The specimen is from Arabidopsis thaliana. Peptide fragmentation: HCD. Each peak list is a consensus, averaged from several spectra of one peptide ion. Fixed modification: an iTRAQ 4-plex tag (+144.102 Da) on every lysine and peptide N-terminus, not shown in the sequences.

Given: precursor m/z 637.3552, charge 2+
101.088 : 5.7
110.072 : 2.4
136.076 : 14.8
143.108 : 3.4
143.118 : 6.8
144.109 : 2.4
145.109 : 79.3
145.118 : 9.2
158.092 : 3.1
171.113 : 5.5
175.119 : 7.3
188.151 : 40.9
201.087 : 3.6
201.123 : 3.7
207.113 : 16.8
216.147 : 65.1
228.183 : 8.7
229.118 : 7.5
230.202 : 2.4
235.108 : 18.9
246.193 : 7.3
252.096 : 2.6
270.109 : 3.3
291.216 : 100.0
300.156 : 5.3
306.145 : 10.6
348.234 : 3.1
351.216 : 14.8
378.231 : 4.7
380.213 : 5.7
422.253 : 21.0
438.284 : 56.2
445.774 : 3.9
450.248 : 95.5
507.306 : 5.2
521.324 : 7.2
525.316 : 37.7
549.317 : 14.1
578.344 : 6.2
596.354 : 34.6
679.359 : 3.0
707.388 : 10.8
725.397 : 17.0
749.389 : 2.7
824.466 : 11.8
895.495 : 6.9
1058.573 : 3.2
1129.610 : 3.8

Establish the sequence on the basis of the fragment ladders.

Charge 2+ and m/z 637.3552 put the neutral mass of the precursor at 1272.696 Da.

In the y series, reading runs from the C-terminus and begins at water plus a proton (19.018):
y1 291.216: +272.198 = K(+144.10)
y2 438.284: +147.068 = F
y3 525.316: +87.032 = S
y4 596.354: +71.038 = A
y5 725.397: +129.043 = E
y6 824.466: +99.069 = V
y7 895.495: +71.029 = A
y8 1058.573: +163.078 = Y
Step from the last y ion to MH+: 215.13 = A with the terminal +144.10

b ions read from the N-terminal end; the starting point is a proton (1.007):
b1 216.147: +215.140 = A with the terminal +144.10
b3 450.248: +234.101 = a mass that would fit A + Y, or F + S, or H + P
b4 549.317: +99.069 = V

Answer: the peptide is AYAVEASFK, with calculated mass 1272.696 Da.

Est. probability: 99%
Ion assignments: y1 (291.216), y2 (438.284), y3 (525.316), y4 (596.354), y5 (725.397), y6 (824.466), y7 (895.495), y8 (1058.573), b1 (216.147), b3 (450.248), b4 (549.317), y3-H2O (507.306), y4-H2O (578.344), y5-H2O (707.388), a1 (188.151), a2 (351.216), a3 (422.253), a4 (521.324), internal AV-CO (143.118), internal AV (171.113), internal EA (201.087), internal VE-CO (201.123), internal YA-CO (207.113), internal VE (229.118), internal YA (235.108), internal AVE (300.156), internal ASF (306.145), imm. Y (136.076), cleaved tag (145.109)